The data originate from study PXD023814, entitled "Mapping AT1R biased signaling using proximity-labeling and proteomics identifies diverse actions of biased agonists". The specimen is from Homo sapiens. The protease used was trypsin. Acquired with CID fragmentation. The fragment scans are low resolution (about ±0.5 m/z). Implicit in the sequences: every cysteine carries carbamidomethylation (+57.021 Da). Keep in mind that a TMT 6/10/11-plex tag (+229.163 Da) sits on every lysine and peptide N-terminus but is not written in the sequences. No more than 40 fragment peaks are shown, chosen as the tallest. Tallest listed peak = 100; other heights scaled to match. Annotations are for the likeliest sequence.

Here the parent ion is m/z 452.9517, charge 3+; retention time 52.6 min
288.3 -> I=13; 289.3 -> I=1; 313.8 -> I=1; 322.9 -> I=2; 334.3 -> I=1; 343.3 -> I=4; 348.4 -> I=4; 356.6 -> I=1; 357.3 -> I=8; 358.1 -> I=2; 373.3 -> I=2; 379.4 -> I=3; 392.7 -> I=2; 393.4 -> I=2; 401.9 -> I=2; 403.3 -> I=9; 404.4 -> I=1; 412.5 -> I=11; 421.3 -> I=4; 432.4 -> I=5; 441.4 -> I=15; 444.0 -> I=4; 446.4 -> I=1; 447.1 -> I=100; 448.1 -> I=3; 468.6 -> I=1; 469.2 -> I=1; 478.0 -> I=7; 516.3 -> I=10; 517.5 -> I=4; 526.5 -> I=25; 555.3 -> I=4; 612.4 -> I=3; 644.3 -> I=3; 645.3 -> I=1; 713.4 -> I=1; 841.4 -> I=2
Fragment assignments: {"288.3": "y2 +LR", "403.3": "y3 +D", "516.3": "y4 +I", "644.3": "y5 +Q", "322.9": "y5++", "373.3": "y6++ +T", "343.3": "b1 +L", "555.3": "b3 +LV", "612.4": "b4 +G", "357.3": "b5++ +T", "421.3": "b6++ +Q", "478.0": "b7++ +I", "392.7": "y7-H2O++", "348.4": "b5-H2O++", "412.5": "b6-H2O++", "526.5": "b8-H2O++", "447.1": "precursor-H2O+++", "404.4": "y3 isotope", "645.3": "y5 isotope"}
First choice: LLVGTQIDLR
Assignment confidence: 0.99
Elemental formula: C58[13C]4H110N15[15N]O17; Theoretical neutral mass: 1355.8339 Da; Precursor error: -0.5 ppm; Matched intensity: 82%; Backbone bonds with an ion: 7 of 9; Source protein: Cell division control protein 42 homolog (CDC42, P60953); Protein positions: 111-120; Species: Homo sapiens; Precursor neutral mass: 1355.833 Da; Peptide ends: one end was not made by the enzyme